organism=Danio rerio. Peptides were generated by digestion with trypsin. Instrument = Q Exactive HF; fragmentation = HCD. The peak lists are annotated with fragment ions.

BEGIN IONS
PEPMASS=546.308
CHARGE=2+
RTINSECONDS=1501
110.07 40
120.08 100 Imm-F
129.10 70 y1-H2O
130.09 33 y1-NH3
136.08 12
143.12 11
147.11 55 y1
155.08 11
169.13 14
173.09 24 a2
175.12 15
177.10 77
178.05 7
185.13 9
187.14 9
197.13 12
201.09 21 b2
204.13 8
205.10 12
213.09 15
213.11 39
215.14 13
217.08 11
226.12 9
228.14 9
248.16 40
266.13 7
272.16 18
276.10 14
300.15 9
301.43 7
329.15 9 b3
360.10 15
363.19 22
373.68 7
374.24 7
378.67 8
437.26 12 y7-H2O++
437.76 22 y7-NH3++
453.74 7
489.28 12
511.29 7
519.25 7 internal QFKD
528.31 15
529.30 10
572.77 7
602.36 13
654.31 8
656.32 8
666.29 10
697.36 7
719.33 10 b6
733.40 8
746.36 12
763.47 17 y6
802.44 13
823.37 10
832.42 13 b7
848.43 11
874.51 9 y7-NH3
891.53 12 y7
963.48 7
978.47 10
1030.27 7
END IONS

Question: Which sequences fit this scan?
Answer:
  AEQFKDIIK (almost certain)
Probably mixed in: DEDMLVTGGR/2 at m/z 546.75, with y1 175.12, b3 360.10, y5 489.28, y6 602.36, y7 733.40, y8 848.43